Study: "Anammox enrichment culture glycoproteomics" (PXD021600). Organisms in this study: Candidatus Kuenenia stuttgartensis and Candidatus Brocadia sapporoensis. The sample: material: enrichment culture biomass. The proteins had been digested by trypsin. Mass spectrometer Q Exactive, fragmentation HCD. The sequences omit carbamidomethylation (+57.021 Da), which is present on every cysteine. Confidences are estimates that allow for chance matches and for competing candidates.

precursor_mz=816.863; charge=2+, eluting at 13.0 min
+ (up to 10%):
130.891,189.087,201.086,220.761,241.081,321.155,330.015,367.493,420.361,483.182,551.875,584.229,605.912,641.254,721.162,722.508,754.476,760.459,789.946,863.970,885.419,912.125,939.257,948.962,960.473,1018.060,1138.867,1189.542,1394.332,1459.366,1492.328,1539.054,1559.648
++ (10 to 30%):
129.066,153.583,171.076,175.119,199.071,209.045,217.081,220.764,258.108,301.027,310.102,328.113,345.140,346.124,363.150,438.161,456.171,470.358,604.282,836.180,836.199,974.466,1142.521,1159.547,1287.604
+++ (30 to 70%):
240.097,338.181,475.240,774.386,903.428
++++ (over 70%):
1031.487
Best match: ESEQQGAEGLEHYR
Assignment confidence: 99%
Modifications: none
Chemical formula: C67H101N21O27
Backbone bonds with an ion: 11 of 13
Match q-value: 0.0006
Organism: Kuenenia stuttgartiensis
Observed mass: 1631.711 Da
Order not fixed by the main ion series: E1-S2, G9-L10
Assignments: 129.066 = int(GA); 175.119 = y1; 189.087 = a2; 199.071 = b2-H2O; 201.086 = int(AE); 217.081 = b2; 240.097 = int(EQ-H2O); 258.108 = int(EQ); 321.155 = y2-NH3; 328.113 = b3-H2O; 338.181 = y2; 345.140 = int(SEQ); 346.124 = b3; 456.171 = b4-H2O; 475.240 = y3; 584.229 = b5-H2O; 604.282 = y4; 641.254 = b6-H2O; 774.386 = y6; 885.419 = y7-H2O; 903.428 = y7; 974.466 = y8; 1031.487 = y9; 1142.521 = y10-NH3; 1159.547 = y10; 1287.604 = y11